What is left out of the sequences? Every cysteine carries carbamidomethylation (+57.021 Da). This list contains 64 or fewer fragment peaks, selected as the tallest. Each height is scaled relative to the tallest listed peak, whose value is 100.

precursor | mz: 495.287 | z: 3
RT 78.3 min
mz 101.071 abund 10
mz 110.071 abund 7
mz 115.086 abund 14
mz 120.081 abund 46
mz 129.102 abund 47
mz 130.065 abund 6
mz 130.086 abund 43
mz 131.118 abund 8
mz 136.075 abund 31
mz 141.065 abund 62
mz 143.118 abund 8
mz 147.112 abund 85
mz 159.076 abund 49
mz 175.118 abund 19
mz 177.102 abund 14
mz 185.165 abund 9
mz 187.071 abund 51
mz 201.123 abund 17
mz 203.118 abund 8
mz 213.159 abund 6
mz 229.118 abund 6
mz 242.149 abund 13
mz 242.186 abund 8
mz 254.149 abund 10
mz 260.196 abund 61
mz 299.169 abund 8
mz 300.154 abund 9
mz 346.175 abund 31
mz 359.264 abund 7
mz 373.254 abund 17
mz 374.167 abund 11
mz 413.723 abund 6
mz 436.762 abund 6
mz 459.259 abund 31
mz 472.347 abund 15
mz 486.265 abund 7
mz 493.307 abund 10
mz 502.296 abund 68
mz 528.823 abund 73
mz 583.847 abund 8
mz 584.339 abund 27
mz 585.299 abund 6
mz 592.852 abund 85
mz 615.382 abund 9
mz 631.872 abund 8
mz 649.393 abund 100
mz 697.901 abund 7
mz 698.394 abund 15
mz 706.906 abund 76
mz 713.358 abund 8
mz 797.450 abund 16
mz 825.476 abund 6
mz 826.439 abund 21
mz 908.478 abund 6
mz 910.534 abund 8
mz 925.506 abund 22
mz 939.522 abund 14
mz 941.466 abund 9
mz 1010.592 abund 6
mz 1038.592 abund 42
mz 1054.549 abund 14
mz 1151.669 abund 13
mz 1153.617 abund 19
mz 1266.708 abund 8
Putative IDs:
#1 ADLQALREDLVIK (almost certain)
Calculated monoisotopic mass: 1482.8406 Da; Share of listed intensity explained: 57%; Backbone bonds with an ion: 10 of 12; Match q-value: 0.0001; Protein: ER membrane protein complex subunit 1 (AXG93_4094s1010, A0A176VXH6); Taxon: Marchantia polymorpha; Observed mass: 1482.839 Da; Order not fixed by the main ion series: R7-D9
Marked peaks:
101.071 immonium Q
129.102 y1-H2O
130.086 y1-NH3
147.112 y1
159.076 a2
185.165 internal LV-CO
187.071 b2
201.123 internal DL-CO
213.159 internal LV
229.118 internal DL
242.149 internal LQ
242.186 y2-H2O
260.196 y2
300.154 b3
359.264 y3
436.762 y7 2+
472.347 y4
493.307 y8 2+
528.823 y9 2+
583.847 y10-H2O 2+
584.339 y10-NH3 2+
592.852 y10 2+
649.393 y11 2+
697.901 y12-H2O 2+
698.394 y12-NH3 2+
706.906 y12 2+

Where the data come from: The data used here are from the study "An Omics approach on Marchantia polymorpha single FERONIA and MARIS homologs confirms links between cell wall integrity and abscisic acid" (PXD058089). The sample was taken from Marchantia polymorpha. The sample: run type: fraction series; material: thallus with rhizoids; pooled conditions: Tak-1, Tak-2, Mpfer-1, Mpmri-1; extract: strong cation exchange fractionation; fraction: SCX fraction 8. Cleavage enzyme: trypsin. Mass spectrometer: Q Exactive Plus. Fragmentation method: HCD.